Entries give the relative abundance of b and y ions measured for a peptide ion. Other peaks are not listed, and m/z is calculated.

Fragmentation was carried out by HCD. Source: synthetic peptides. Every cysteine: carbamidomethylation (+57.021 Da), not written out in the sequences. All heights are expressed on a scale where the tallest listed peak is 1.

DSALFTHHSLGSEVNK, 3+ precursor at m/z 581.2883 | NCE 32
131.081 -> 0.14 <y_2++>
147.113 -> 0.62 <y_1>
203.066 -> 0.38 <b_2>
261.156 -> 0.29 <y_2>
274.103 -> 0.38 <b_3>
387.187 -> 0.17 <b_4>
485.751 -> 0.21 <y_9++>
554.281 -> 0.32 <y_10++>
604.805 -> 0.34 <y_11++>
633.320 -> 0.24 <y_6>
678.339 -> 1.00 <y_12++>
734.881 -> 0.57 <y_13++>
746.404 -> 0.15 <y_7>
770.399 -> 0.48 <y_14++>
833.436 -> 0.26 <y_8>
970.495 -> 0.33 <y_9>

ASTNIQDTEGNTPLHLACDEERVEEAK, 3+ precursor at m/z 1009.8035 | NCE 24
147.113 -> 0.04 <y_1>
159.076 -> 0.04 <b_2>
218.150 -> 0.15 <y_2>
347.193 -> 0.04 <y_3>
374.167 -> 0.27 <b_4>
476.235 -> 0.02 <y_4>
487.251 -> 0.45 <b_5>
495.249 -> 0.08 <y_8++>
552.762 -> 0.04 <y_9++>
615.310 -> 0.11 <b_6>
632.777 -> 0.04 <y_10++>
668.296 -> 0.16 <y_11++>
724.838 -> 0.11 <y_12++>
730.337 -> 0.14 <b_7>
731.405 -> 0.04 <y_6>
793.367 -> 0.13 <y_13++>
831.384 -> 0.05 <b_8>
849.909 -> 0.02 <y_14++>
898.436 -> 0.30 <y_15++>
948.960 -> 0.18 <y_16++>
960.427 -> 0.07 <b_9>
962.447 -> 0.01 <b_18++>
1005.981 -> 0.10 <y_17++>
1034.492 -> 0.63 <y_18++>
1099.013 -> 0.30 <y_19++>
1104.517 -> 0.02 <y_9>
1131.491 -> 0.02 <b_11>
1149.537 -> 0.47 <y_20++>
1207.050 -> 0.89 <y_21++>
1232.539 -> 0.03 <b_12>
1271.080 -> 1.00 <y_22++>
1276.588 -> 0.10 <b_23++>
1327.622 -> 0.26 <y_23++>
1335.584 -> 0.03 <y_11>
1341.109 -> 0.03 <b_24++>
1384.643 -> 0.10 <y_24++>
1405.630 -> 0.09 <b_25++>
1435.167 -> 0.02 <y_25++>
1441.149 -> 0.04 <b_26++>
1442.676 -> 0.03 <b_14>
1448.669 -> 0.03 <y_12>

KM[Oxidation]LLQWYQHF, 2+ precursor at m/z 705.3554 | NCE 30
166.086 -> 0.09 <y_1>
276.138 -> 0.13 <b_2>
303.145 -> 1.00 <y_2>
389.222 -> 0.10 <b_3>
431.204 -> 0.16 <y_3>
502.306 -> 0.08 <b_4>
594.267 -> 0.19 <y_4>
622.816 -> 0.15 <b_9++>
630.364 -> 0.10 <b_5>
780.346 -> 0.27 <y_5>
816.444 -> 0.11 <b_6>
908.405 -> 0.18 <y_6>
979.507 -> 0.11 <b_7>
1021.489 -> 0.21 <y_7>
1107.566 -> 0.22 <b_8>
1134.573 -> 0.28 <y_8>
1281.609 -> 0.08 <y_9>

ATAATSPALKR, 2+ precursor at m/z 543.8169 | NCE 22
175.119 -> 0.18 <y_1>
244.129 -> 0.17 <b_3>
315.166 -> 0.38 <b_4>
386.737 -> 0.15 <y_7++>
422.256 -> 0.50 <y_8++>
457.775 -> 1.00 <y_9++>
508.298 -> 0.25 <y_10++>
584.388 -> 0.43 <y_5>
671.420 -> 0.47 <y_6>
772.468 -> 0.73 <y_7>
843.505 -> 0.20 <y_8>
914.542 -> 0.28 <y_9>

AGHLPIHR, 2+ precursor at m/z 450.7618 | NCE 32
129.066 -> 0.01 <b_2>
175.119 -> 0.13 <y_1>
261.661 -> 0.01 <y_4++>
266.125 -> 0.62 <b_3>
312.178 -> 0.03 <y_2>
318.203 -> 0.01 <y_5++>
379.209 -> 0.10 <b_4>
386.732 -> 0.08 <y_6++>
415.243 -> 0.04 <y_7++>
425.262 -> 0.02 <y_3>
476.262 -> 0.01 <b_5>
522.315 -> 1.00 <y_4>
589.346 -> 0.01 <b_6>
635.399 -> 0.27 <y_5>
726.405 -> 0.01 <b_7>
772.458 -> 0.01 <y_6>
829.479 -> 0.01 <y_7>

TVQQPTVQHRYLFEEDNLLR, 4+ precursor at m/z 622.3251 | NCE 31
175.119 -> 0.14 <y_1>
201.123 -> 0.34 <b_2>
288.203 -> 0.09 <y_2>
329.182 -> 0.06 <b_3>
401.287 -> 0.07 <y_3>
457.241 -> 0.03 <b_4>
510.267 -> 0.01 <b_9++>
515.330 -> 0.22 <y_4>
518.259 -> 0.01 <y_8++>
554.293 -> 0.02 <b_5>
578.297 -> 0.01 <y_13+++>
611.320 -> 0.01 <y_14+++>
630.357 -> 0.14 <y_5>
645.002 -> 0.03 <y_15+++>
677.353 -> 0.46 <y_16+++>
726.391 -> 0.01 <b_12++>
734.383 -> 0.08 <y_11++>
759.400 -> 0.14 <y_6>
762.726 -> 0.02 <y_18+++>
802.913 -> 0.20 <y_12++>
866.942 -> 0.23 <y_13++>
888.442 -> 0.11 <y_7>
916.476 -> 0.13 <y_14++>
928.968 -> 0.01 <b_15++>
967.000 -> 0.11 <y_15++>
986.482 -> 0.02 <b_16++>
1015.526 -> 1.00 <y_16++>
1035.510 -> 0.08 <y_8>
1079.556 -> 0.04 <y_17++>
1148.595 -> 0.02 <y_9>
1311.658 -> 0.02 <y_10>

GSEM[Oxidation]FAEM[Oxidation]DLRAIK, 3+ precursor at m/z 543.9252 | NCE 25
145.061 -> 0.17 <b_2>
147.113 -> 0.16 <y_1>
260.197 -> 0.02 <y_2>
274.103 -> 0.08 <b_3>
300.713 -> 0.16 <y_5++>
358.227 -> 0.02 <y_6++>
421.139 -> 0.05 <b_4>
431.744 -> 0.08 <y_7++>
496.266 -> 0.15 <y_8++>
531.784 -> 0.59 <y_9++>
568.207 -> 0.04 <b_5>
600.419 -> 0.02 <y_5>
605.318 -> 1.00 <y_10++>
678.836 -> 0.89 <y_11++>
685.789 -> 0.02 <b_12++>
715.446 -> 0.02 <y_6>
743.357 -> 0.46 <y_12++>
991.524 -> 0.02 <y_8>

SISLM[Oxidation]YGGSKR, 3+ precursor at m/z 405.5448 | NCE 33
175.119 -> 0.30 <y_1>
201.123 -> 0.52 <b_2>
224.137 -> 0.01 <y_4++>
252.648 -> 0.03 <y_5++>
288.155 -> 0.02 <b_3>
303.214 -> 0.03 <y_2>
334.180 -> 0.07 <y_6++>
390.246 -> 0.04 <y_3>
407.697 -> 0.39 <y_7++>
447.267 -> 0.16 <y_4>
464.239 -> 0.10 <y_8++>
504.289 -> 0.83 <y_5>
507.755 -> 0.21 <y_9++>
667.352 -> 1.00 <y_6>
814.388 -> 0.28 <y_7>
927.472 -> 0.01 <y_8>

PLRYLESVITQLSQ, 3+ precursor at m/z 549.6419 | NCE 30
147.076 -> 1.00 <y_1>
234.108 -> 0.69 <y_2>
430.237 -> 0.27 <b_7++>
479.771 -> 0.25 <b_8++>
586.837 -> 0.17 <b_10++>
859.467 -> 0.24 <b_7>
958.536 -> 0.55 <b_8>
1071.620 -> 0.17 <b_9>